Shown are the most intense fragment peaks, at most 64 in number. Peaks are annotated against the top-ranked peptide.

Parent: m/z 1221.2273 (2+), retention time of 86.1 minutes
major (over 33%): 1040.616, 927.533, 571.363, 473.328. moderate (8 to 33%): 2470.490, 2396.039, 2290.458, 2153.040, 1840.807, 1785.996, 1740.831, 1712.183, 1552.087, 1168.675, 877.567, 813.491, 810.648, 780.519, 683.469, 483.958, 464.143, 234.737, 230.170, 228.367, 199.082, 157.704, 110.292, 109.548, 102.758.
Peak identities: 473.33 = y2, 683.47 = y4, 780.52 = y5, 877.57 = y6, 571.36 = b3, 813.49 = b5, 927.53 = b6, 1040.62 = b7, 1168.68 = b8, 230.17 = whole tag
Call: (tmt)-LLDLENIQIPDAPPPIPK(tmt)
P(correct): 0.99
PTMs: a TMT 6/10/11-plex tag on the N-terminus and a TMT 6/10/11-plex tag on K18; Formula: C108[13C]8H191N23[15N]2O31; Monoisotopic mass: 2440.4347 Da; Precursor mass error: +2.2 ppm; Share of listed intensity explained: 57%; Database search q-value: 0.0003; Protein match: Engulfment and cell motility 1 (ELMO1, G1SJE4); Protein's organism: Oryctolagus cuniculus; Precursor neutral mass: 2440.440 Da; Stretches of unproven order: L1-D3, L4-E5, I9-A12, P15-I16, P17-K18

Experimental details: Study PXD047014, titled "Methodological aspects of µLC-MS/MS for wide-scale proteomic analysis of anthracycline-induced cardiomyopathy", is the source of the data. Species of origin: Oryctolagus cuniculus. Conditions of this sample: strain: New Zealand White; material: left ventricular myocardium; tmt channels: daunorubicin-treated and saline control, 3 animals each. Enzyme used for proteolysis: trypsin. These are HCD spectra acquired on Q Exactive.